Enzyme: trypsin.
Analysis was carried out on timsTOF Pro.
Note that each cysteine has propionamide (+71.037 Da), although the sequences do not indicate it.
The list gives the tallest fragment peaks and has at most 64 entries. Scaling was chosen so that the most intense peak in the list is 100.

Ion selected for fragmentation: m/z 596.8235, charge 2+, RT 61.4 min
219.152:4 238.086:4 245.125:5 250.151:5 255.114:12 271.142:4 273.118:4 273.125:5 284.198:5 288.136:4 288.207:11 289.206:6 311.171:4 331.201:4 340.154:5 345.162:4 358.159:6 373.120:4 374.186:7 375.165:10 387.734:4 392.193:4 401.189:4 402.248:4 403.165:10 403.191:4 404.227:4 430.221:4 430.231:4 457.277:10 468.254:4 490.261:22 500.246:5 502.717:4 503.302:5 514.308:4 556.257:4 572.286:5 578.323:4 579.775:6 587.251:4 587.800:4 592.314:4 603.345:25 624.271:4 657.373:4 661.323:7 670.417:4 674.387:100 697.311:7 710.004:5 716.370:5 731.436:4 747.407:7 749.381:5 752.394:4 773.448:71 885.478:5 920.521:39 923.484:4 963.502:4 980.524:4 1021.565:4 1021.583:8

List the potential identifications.
GNTFVALSDLR, 99%

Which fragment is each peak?
ion	m/z
y2	288.207
y4	490.261
y5	603.345
y6	674.387
y7	773.448
y8	920.521
y9	1021.565
b3	273.118
b4-NH3	403.165
b6-H2O	572.286
a3	245.125
VAL internal	284.198

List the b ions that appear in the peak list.
b3.

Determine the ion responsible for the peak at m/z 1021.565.
The ion y9 gives the peak at m/z 1021.565; it corresponds to the last 9 residues (TFVALSDLR), charge 1+.

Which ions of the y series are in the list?
y2, y4, y5, y6, y7, y8 and y9.